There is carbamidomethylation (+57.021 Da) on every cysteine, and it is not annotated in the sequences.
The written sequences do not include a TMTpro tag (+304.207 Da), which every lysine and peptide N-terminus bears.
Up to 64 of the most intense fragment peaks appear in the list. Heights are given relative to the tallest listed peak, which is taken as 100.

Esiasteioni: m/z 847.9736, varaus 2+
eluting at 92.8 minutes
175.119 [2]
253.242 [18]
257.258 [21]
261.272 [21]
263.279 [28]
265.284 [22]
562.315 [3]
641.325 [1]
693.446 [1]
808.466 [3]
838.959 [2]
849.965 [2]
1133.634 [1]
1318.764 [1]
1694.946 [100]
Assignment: EQPLDDELK [90%]
Observed mass: 1693.933 Da | Order taken from the database: E1-Q2, P3-D5, E7-K9
Identified fragments: y3 (693.446), y4 (808.466), y7 (1133.634), b2 (562.315), precursor-18^2 (838.959), precursor (1694.946)

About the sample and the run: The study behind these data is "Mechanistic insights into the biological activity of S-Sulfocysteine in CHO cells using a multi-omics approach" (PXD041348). Taxon: Cricetulus griseus. Conditions of this sample: run type: fraction series; strain: CHO-K1 GS; material: cells; extract: tryptic peptides, high pH reversed-phase fraction; fraction: fraction 1. Peptides were produced with trypsin as the protease. For these measurements the instrument was timsTOF Pro.